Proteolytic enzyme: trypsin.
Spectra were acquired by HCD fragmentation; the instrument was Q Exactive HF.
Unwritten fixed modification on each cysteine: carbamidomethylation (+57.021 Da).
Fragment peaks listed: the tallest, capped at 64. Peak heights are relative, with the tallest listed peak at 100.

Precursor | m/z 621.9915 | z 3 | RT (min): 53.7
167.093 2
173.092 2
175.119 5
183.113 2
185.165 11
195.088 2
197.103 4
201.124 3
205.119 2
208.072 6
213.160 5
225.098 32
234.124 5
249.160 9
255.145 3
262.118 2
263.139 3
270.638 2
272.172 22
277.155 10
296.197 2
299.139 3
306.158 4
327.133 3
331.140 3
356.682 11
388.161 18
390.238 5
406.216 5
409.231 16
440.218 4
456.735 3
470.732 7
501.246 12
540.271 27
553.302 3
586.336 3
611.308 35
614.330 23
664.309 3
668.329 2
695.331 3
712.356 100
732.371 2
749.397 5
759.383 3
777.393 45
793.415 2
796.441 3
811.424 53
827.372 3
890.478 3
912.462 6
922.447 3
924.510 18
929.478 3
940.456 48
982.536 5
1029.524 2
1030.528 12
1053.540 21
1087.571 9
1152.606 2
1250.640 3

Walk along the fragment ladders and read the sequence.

Given a precursor m/z of 621.9915 and a charge of 3+, the neutral mass equals 1862.953 Da.

For the y series, read from the C-terminus and start from water plus a proton (19.018):
y1 175.119: +156.101 = R
y2 272.172: +97.053 = P
y3 409.231: +137.059 = H
y4 540.271: +131.040 = M
y5 611.308: +71.037 = A
y6 712.356: +101.048 = T
y7 811.424: +99.068 = V
y8 924.510: +113.086 = L/I
y9 1087.571: +163.061 = Y
y10 1250.640: +163.069 = Y
The gap from the last y ion to the whole peptide (MH+) is 613.32, which corresponds to an open gap

Take a proton (1.007) as the start and read the b series from the N-terminus:
b2 225.098: +224.091 = a gap (could be H + S, in either order)
b3 388.161: +163.063 = Y
b4 501.246: +113.085 = L/I
b5 614.330: +113.084 = L/I
b6 777.393: +163.063 = Y
b7 940.456: +163.063 = Y
b8 1053.540: +113.084 = L/I
b9 1152.606: +99.066 = V

These singly charged ions give only part of the sequence: (224.091 Da)YLLYYLVTAMHPR. L = Leu or Ile.

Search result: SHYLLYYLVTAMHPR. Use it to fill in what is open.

- SH: calculated 224.091, observed 224.091
Peptide mass: 1862.950 Da (calculated).

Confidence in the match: high, 99%
Peak labels: 173.09 -> internal TA, 175.12 -> y1, 183.11 -> internal VT-H2O, 185.17 -> internal LV-CO, 197.10 -> a2, 201.12 -> internal VT, 205.12 -> y3++, 213.16 -> internal LV, 225.10 -> b2, 249.16 -> internal YL-CO, 255.15 -> y2-NH3, 270.64 -> y4++, 272.17 -> y2, 277.16 -> internal YL, 299.14 -> internal YY-CO, 306.16 -> y5++, 327.13 -> internal YY, 356.68 -> y6++, 388.16 -> b3, 390.24 -> internal YLL, 406.22 -> y7++, 409.23 -> y3, 440.22 -> internal LYY, 470.73 -> b7++, 501.25 -> b4, 540.27 -> y4, 553.30 -> internal YLLY, 586.34 -> a5, 611.31 -> y5, 614.33 -> b5, 695.33 -> y6-NH3, 712.36 -> y6, 749.40 -> a6, 759.38 -> b6-H2O, 777.39 -> b6, 793.42 -> y7-H2O, 811.42 -> y7, 912.46 -> a7, 922.45 -> b7-H2O, 924.51 -> y8, 940.46 -> b7, 1053.54 -> b8, 1087.57 -> y9, 1152.61 -> b9, 1250.64 -> y10